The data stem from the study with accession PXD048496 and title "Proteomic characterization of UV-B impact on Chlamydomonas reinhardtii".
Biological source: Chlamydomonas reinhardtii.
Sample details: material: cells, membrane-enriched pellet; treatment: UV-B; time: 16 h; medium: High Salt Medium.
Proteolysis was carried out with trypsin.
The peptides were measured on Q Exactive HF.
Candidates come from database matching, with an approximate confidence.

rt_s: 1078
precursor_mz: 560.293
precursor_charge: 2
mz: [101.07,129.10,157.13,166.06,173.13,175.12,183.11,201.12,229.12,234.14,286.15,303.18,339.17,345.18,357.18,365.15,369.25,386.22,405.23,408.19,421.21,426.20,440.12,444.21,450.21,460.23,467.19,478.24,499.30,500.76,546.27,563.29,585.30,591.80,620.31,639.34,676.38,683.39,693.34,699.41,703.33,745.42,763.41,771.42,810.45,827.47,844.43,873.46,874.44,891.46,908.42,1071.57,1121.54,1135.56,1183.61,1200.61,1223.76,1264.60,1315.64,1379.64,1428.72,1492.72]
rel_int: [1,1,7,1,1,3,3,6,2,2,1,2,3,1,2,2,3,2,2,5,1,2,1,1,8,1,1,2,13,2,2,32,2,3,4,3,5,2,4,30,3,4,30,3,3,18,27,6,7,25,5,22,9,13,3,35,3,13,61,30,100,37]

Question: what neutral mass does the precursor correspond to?
Neutral mass = 2 × (m/z − 1.00728) = 1118.571 Da.

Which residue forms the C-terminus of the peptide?
R, arginine.

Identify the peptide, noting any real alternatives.
EVQSILM[Oxidation]QR - 99%

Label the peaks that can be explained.
563.29: y4
699.41: y6-CH4SO
763.41: y6
891.46: y7
827.47: y7-CH4SO
499.30: y4-CH4SO
450.21: y3
874.44: y7-NH3
201.12: a2
873.46: y7-H2O
676.38: y5
339.17: b3-H2O
175.12: y1
426.20: b4-H2O
303.18: y2
229.12: b2
546.27: y4-NH3
286.15: y2-NH3
101.07: immonium Q
444.21: b4

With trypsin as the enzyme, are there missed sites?
It has none.